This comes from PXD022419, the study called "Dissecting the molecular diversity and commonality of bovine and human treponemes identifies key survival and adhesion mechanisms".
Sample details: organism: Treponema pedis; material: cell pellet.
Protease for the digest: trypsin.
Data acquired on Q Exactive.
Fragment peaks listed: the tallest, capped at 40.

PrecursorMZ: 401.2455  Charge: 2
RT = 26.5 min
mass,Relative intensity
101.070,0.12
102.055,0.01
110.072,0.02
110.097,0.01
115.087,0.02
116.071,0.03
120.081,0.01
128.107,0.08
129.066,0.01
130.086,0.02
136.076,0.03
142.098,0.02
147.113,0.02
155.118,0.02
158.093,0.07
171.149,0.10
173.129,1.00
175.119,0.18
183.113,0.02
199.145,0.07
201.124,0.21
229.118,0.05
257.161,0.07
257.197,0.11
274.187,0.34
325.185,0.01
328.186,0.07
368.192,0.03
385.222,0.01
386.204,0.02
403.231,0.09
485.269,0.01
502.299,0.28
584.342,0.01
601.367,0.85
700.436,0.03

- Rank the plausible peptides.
    TVVVEVR, probability 0.99

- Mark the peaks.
  m/z 102.055: imm E
m/z 158.093: y1-NH3
m/z 171.149: internal VV-CO
m/z 173.129: a2
m/z 175.119: y1
m/z 183.113: b2-H2O
m/z 199.145: internal VV
m/z 201.124: b2
m/z 229.118: internal VE
m/z 257.161: y2-NH3
m/z 274.187: y2
m/z 328.186: internal VVE
m/z 385.222: y3-H2O
m/z 386.204: y3-NH3
m/z 403.231: y3
m/z 485.269: y4-NH3
m/z 502.299: y4
m/z 584.342: y5-NH3
m/z 601.367: y5
m/z 700.436: y6

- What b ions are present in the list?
  b2.

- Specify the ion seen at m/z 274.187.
  The ion y2 accounts for m/z 274.187: the last 2 residues (VR), charge 1+.

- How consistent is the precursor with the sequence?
  That is an error of +1.1 ppm, since the calculated m/z is 401.2451.

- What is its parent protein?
  Small ribosomal subunit protein uS17 (rpsQ, S5ZR15, Treponema pedis), residues 27 to 33.